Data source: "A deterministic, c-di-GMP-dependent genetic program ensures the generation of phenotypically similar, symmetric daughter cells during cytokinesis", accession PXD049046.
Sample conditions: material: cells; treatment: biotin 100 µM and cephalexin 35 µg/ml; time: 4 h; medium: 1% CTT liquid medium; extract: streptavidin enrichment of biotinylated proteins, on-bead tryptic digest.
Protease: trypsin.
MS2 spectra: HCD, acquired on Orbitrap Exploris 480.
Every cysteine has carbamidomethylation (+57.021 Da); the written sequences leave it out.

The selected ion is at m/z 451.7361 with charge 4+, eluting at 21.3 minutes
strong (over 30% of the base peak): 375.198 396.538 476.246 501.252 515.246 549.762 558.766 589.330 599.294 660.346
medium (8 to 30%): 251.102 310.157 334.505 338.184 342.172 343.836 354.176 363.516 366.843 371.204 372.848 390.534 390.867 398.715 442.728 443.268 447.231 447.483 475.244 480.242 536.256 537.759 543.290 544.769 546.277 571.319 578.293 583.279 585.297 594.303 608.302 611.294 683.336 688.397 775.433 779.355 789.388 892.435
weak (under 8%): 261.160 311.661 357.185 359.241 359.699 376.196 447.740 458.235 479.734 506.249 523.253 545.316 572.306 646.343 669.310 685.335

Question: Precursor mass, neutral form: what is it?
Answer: 1802.915 Da, from (m/z − 1.00728) × 4.

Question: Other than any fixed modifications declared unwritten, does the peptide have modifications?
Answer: Yes, the following: biotinylation on K3.

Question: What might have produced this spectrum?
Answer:
#1 ASK(+226.08)HEIHSVLTEAR (high, 90%)

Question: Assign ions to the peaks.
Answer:
| m/z | ion |
|---|---|
| 338.18 | IHS internal |
| 343.84 | b7(3+) |
| 357.19 | y3-H2O |
| 372.85 | b8(3+) |
| 375.20 | y3 |
| 447.23 | p-H2O(4+) |
| 447.48 | p-NH3(4+) |
| 447.74 | y8-H2O(2+) |
| 458.24 | y4-H2O |
| 476.25 | y4 |
| 506.25 | b7-H2O(2+) |
| 515.25 | b7(2+) |
| 549.76 | b8-H2O(2+) |
| 558.77 | b8(2+) |
| 571.32 | y5-H2O |
| 572.31 | y5-NH3 |
| 578.29 | y13(3+) |
| 589.33 | y5 |
| 599.29 | b9-H2O(2+) |
| 608.30 | b9(2+) |
| 646.34 | y11(2+) |
| 688.40 | y6 |
| 775.43 | y7 |
| 779.36 | b5 |
| 892.44 | b6 |

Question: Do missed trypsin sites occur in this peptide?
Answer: None were missed.

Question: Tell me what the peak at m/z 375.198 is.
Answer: Identity of m/z 375.198: y3 - the last 3 residues (EAR), charge 1+.

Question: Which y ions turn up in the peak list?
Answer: y3, y4, y5, y6, y7, y11 and y13.